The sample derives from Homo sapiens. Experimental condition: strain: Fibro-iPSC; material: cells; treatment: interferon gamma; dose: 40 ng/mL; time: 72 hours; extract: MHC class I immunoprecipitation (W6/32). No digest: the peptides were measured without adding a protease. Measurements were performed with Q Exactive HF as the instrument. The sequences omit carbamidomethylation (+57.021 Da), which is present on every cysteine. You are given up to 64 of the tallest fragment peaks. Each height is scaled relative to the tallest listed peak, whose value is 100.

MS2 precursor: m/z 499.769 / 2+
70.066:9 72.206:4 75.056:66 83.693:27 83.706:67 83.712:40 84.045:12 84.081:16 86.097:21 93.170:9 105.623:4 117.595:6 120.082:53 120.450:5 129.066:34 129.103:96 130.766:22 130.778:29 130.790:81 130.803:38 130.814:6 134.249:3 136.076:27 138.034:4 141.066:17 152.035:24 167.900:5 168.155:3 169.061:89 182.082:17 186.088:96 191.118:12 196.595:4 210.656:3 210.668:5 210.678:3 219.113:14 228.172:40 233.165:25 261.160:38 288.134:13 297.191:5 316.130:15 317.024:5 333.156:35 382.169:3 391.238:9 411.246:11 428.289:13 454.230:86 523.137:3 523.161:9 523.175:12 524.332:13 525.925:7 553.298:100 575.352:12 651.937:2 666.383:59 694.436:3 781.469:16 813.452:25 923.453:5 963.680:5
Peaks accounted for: 84.045: immonium Q-NH3, 84.081: immonium K-NH3, 86.097: immonium L/I, 120.082: immonium F, 136.076: immonium Y, 169.061: b2-NH3+, 182.082: y1+, 186.088: b2+, 228.172: internal VK, 233.165: internal FL-CO, 261.160: internal FL, 316.130: b3-NH3+, 333.156: b3+, 428.289: internal LVKS, 454.230: y4+, 553.298: y5+, 666.383: y6+, 813.452: y7+
Suggested sequence: GQFLVKSGY
Confidence: 99%
Close rivals: none
Modifications: none
Monoisotopic mass: 997.5233 Da
Bonds covered: 5 of 8
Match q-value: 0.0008
Species: Homo sapiens
Measured neutral mass: 997.523 Da
Order not shown by the fragments: G1-Q2, K6-G8
Another precursor seems to contribute: FASGLIHRV/2 at m/z 500.29, with 219.113: b2+, 411.246: y3+, 524.332: y4+, 694.436: y6+, 781.469: y7+